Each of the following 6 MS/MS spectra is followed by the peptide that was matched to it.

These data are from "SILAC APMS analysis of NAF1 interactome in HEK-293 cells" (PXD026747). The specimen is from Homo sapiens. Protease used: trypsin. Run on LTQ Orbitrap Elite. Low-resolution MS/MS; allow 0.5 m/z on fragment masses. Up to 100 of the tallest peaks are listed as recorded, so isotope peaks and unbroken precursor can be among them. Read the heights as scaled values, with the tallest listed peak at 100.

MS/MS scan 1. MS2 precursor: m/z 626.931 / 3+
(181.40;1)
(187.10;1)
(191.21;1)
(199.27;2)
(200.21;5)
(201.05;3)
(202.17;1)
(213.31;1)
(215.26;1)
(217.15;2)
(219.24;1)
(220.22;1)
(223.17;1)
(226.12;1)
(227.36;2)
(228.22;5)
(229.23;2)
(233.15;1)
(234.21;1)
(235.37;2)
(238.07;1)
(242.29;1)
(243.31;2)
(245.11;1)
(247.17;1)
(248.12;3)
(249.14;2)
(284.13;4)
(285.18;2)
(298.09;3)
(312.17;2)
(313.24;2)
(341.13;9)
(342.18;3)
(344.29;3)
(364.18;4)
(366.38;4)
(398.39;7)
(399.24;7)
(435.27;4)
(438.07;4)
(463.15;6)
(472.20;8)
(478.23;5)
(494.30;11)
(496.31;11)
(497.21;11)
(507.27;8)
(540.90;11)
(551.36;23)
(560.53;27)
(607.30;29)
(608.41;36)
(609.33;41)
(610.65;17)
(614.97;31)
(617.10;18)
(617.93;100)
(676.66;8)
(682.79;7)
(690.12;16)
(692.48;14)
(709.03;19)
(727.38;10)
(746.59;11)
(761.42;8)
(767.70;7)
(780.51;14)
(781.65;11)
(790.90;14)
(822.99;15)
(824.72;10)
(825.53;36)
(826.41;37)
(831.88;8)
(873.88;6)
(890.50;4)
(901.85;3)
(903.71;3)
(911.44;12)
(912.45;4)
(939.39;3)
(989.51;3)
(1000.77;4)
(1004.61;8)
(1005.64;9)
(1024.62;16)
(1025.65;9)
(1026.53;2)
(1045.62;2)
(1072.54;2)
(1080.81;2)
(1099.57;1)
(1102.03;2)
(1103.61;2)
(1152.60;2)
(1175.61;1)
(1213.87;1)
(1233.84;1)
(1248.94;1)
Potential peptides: {"SEFNEPGEDFTEVHQN": 0.99}
Calculated monoisotopic mass: 1877.7704 Da
Matched intensity: 18%
Peaks accounted for:
364.18,b3
478.23,b4
494.30,b9-H2O++
607.30,b5
609.33,y5-NH3
682.79,b12-H2O++
727.38,y6
761.42,b7
822.99,y14-H2O++
831.88,y14++
873.88,b15++
890.50,b8
989.51,y8

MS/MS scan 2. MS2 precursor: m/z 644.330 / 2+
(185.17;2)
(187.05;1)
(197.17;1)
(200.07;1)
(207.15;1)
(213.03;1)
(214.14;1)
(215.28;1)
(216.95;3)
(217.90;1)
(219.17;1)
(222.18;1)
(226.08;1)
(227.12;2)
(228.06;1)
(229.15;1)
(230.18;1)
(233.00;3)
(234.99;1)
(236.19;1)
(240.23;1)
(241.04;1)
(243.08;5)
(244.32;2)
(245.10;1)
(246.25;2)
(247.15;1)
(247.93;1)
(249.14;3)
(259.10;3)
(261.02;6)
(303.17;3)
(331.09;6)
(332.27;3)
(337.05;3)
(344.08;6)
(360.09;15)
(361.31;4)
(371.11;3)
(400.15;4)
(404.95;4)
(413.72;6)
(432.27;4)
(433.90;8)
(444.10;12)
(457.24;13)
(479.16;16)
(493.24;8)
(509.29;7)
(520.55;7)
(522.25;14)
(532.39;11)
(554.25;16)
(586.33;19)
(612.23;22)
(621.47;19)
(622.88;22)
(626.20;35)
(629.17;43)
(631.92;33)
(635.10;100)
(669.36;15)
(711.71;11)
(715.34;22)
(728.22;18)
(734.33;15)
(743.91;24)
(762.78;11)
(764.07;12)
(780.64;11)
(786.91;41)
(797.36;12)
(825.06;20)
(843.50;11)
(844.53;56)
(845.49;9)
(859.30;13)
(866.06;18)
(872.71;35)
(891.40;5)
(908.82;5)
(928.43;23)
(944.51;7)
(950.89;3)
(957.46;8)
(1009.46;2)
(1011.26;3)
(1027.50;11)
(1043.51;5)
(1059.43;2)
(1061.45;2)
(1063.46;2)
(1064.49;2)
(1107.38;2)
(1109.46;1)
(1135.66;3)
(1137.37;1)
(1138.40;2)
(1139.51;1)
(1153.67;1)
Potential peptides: {"M(+15.99)LVMQDPIYR(+6.02)": 0.95}
Calculated monoisotopic mass: 1286.6458 Da
Matched intensity: 26%
Peaks accounted for:
233.00,a2
243.08,b2-H2O
261.02,b2
344.08,y2
360.09,b3
457.24,y3
554.25,y4
635.10,precursor-H2O++
669.36,y5
734.33,b6
797.36,y6
928.43,y7
944.51,b8
1009.46,y8-H2O
1027.50,y8
1107.38,b9

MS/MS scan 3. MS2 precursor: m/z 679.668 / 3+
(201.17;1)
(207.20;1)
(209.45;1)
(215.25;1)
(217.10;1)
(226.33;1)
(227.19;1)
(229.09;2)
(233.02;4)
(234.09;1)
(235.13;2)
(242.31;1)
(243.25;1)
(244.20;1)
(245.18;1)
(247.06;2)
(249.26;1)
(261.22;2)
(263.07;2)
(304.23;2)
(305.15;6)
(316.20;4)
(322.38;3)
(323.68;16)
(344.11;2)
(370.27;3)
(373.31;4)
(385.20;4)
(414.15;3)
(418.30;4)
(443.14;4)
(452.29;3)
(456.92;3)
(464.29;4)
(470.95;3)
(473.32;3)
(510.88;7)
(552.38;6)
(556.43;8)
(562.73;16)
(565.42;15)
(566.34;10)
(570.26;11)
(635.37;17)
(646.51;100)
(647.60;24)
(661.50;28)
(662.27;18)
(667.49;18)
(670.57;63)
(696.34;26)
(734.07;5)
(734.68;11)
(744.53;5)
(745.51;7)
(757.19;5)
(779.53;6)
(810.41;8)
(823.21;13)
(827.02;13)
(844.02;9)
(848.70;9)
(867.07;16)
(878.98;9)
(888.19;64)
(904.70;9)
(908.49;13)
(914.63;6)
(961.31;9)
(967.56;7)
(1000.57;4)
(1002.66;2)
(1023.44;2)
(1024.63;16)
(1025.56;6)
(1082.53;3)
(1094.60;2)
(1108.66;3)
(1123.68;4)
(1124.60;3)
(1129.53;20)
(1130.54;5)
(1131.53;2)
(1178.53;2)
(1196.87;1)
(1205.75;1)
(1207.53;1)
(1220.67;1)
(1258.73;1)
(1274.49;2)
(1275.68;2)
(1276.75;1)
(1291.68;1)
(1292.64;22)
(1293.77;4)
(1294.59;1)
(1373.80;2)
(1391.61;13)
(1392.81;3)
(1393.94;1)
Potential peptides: {"SSPLGQNDNSEYVPMLPGK(+4.03)": 0.99}
Calculated monoisotopic mass: 2035.9823 Da
Matched intensity: 46%
Peaks accounted for:
305.15,y3
323.68,y6++
373.31,y7++
385.20,b4
418.30,y4
552.38,b6-H2O
556.43,b11-H2O++
562.73,y10++
565.42,b11++
570.26,b6
646.51,y6
647.60,y6 13C
696.34,b13++
734.68,y13++
745.51,y7
810.41,b15++
827.02,y15++
867.07,b16++
908.49,y8
1000.57,b10
1129.53,b11
1130.54,b11 13C
1292.64,b12
1293.77,b12 13C
1391.61,b13

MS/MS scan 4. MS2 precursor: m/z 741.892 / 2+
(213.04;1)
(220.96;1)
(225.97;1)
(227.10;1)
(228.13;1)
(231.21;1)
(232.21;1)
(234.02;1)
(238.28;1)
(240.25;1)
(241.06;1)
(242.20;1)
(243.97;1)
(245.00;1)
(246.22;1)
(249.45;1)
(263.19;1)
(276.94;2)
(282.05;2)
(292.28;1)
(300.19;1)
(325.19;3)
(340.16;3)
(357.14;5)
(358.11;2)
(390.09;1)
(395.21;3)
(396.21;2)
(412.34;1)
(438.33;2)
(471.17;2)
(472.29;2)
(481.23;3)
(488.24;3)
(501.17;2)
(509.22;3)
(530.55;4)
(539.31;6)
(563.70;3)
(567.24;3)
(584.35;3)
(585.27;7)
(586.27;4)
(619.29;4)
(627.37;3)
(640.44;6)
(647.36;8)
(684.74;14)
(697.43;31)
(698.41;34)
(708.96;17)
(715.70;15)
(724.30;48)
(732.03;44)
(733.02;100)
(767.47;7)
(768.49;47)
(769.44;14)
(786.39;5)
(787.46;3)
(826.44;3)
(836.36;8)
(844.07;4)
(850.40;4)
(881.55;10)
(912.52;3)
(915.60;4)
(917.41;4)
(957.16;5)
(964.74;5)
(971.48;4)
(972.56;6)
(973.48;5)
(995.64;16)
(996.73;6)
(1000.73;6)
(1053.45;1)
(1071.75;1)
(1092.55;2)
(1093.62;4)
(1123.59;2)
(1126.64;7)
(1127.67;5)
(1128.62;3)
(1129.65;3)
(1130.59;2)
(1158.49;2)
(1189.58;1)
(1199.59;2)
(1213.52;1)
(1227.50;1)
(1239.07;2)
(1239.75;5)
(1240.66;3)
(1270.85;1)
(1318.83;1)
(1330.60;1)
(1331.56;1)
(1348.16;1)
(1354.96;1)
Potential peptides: {"QDLMNIAGTTLSSK(+4.03)": 0.99}
Calculated monoisotopic mass: 1481.7698 Da
Matched intensity: 50%
Peaks accounted for:
325.19,y3
340.16,b3-NH3
357.14,b3
358.11,b3 13C
471.17,b4-NH3
488.24,b4
539.31,y5
584.35,b5-H2O
585.27,b5-NH3
640.44,y6
697.43,y7
698.41,b6-NH3
733.02,precursor-H2O++
768.49,y8
786.39,b7
826.44,b8-NH3
881.55,y9
995.64,y10
996.73,y10 13C
1126.64,y11
1127.67,y11 13C
1239.75,y12
1240.66,y12 13C

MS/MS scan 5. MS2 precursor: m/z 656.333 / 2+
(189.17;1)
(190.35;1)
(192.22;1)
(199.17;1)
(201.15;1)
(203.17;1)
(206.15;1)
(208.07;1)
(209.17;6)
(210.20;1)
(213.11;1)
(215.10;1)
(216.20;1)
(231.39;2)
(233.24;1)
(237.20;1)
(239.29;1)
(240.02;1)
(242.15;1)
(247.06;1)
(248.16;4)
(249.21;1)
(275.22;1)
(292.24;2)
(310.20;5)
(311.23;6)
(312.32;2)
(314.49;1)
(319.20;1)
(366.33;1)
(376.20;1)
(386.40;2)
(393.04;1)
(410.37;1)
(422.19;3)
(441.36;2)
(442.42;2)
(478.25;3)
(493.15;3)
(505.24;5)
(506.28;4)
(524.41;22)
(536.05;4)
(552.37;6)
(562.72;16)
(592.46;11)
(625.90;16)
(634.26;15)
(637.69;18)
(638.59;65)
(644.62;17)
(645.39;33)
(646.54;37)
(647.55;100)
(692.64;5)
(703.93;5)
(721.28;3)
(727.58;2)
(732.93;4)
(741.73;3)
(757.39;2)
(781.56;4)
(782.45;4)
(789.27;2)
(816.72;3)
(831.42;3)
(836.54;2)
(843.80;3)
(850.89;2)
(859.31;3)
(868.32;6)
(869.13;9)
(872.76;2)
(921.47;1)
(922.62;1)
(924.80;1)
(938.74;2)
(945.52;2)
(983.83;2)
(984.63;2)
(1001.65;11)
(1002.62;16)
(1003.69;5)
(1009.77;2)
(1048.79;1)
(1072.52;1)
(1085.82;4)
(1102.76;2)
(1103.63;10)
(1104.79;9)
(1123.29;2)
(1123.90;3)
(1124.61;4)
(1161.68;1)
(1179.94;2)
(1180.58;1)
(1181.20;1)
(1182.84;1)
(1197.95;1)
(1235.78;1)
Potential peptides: {"AHTGEK(+4.03)PFEC(+57.02)K(+4.03)": 0.99}
Calculated monoisotopic mass: 1310.6529 Da
Matched intensity: 29%
Peaks accounted for:
209.17,b2
310.20,b3
311.23,y2
422.19,y3-H2O
478.25,b5-H2O
552.37,y9++
647.55,precursor-H2O++
1001.65,b9
1002.62,y8
1003.69,y8 13C
1103.63,y9

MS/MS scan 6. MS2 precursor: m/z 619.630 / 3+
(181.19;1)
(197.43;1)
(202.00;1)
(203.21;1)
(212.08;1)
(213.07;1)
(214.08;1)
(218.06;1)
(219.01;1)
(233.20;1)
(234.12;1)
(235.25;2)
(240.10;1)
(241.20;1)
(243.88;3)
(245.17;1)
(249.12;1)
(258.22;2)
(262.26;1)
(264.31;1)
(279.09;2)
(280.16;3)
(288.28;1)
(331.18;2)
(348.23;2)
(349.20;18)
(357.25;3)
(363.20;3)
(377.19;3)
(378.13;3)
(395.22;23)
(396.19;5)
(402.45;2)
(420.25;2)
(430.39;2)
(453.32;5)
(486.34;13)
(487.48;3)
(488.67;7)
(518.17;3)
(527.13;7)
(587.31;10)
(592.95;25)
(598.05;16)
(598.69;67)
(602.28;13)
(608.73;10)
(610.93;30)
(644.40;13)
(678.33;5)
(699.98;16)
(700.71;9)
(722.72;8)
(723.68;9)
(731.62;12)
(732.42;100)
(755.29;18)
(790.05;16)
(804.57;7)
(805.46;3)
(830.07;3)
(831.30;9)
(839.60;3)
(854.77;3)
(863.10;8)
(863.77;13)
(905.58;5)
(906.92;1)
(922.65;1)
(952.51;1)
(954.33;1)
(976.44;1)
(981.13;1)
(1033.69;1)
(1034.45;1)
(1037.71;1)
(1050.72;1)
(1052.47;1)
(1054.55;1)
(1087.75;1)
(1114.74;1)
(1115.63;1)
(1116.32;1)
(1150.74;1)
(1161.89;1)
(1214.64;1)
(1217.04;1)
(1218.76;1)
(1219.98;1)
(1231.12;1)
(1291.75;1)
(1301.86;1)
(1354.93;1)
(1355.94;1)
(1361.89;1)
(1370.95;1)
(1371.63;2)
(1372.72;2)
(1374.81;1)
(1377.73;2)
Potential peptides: {"K(+4.03)FDPM(+15.99)GQQTC(+57.02)SAHPAR(+6.02)": 0.99}
Calculated monoisotopic mass: 1855.8703 Da
Matched intensity: 37%
Peaks accounted for:
235.25,y2-NH3
243.88,y4++
280.16,b2
349.20,y3
377.19,b3-H2O
395.22,b3
396.19,b3 13C
453.32,y8++
486.34,y4
487.48,y4 13C
598.69,b10-H2O++ or b10-NH3++
644.40,y6
678.33,b6-H2O
731.62,y13++
755.29,b13++
804.57,y7
805.46,y7 13C
830.07,b15-H2O++
863.10,y15++
905.58,y8